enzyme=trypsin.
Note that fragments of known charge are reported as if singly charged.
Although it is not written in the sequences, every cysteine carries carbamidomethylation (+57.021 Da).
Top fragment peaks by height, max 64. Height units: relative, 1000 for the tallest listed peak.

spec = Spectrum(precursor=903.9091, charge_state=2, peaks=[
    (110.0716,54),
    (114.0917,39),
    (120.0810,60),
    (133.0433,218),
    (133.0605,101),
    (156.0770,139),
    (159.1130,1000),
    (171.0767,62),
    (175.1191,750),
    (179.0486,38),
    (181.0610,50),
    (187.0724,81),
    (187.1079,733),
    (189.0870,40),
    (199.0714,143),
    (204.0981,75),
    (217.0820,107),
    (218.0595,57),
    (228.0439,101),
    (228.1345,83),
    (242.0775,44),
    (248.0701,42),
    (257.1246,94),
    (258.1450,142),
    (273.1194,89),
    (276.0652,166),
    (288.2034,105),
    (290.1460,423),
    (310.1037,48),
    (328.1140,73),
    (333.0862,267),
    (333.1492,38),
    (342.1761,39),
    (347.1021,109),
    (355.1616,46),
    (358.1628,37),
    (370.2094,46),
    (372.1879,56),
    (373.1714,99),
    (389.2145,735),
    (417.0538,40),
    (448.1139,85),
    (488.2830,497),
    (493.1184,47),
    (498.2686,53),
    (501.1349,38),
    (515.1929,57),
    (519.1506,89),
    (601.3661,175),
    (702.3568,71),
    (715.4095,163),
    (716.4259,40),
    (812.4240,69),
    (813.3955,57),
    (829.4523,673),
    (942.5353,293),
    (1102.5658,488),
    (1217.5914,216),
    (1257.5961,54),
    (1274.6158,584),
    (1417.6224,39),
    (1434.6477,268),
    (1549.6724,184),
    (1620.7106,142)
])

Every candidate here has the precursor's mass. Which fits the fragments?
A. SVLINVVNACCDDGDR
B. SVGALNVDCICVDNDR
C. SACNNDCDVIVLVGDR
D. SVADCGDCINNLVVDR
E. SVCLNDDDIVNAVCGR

D

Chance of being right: 99%
Explained peaks:
| m/z | ion |
|---|---|
| 133.0433 | immonium C(cam) |
| 159.1130 | a2 |
| 175.1191 | y1 |
| 187.0724 | int. AD |
| 187.1079 | b2 |
| 218.0595 | int. CG |
| 228.1345 | int. IN |
| 248.0701 | int. DC-CO |
| 258.1450 | b3 |
| 273.1194 | y2-NH3 |
| 276.0652 | int. DC |
| 290.1460 | y2 |
| 333.0862 | int. DCG |
| 342.1761 | int. INN |
| 347.1021 | int. ADC |
| 355.1616 | b4-H2O |
| 372.1879 | y3-NH3 |
| 373.1714 | b4 |
| 389.2145 | y3 |
| 448.1139 | int. DCGD |
| 488.2830 | y4 |
| 493.1184 | int. CGDC |
| 515.1929 | b5-H2O |
| 601.3661 | y5 |
| 715.4095 | y6 |
| 812.4240 | y7-NH3 |
| 829.4523 | y7 |
| 942.5353 | y8 |
| 1102.5658 | y9 |
| 1217.5914 | y10 |
| 1257.5961 | y11-NH3 |
| 1274.6158 | y11 |
| 1417.6224 | y12-NH3 |
| 1434.6477 | y12 |
| 1549.6724 | y13 |
| 1620.7106 | y14 |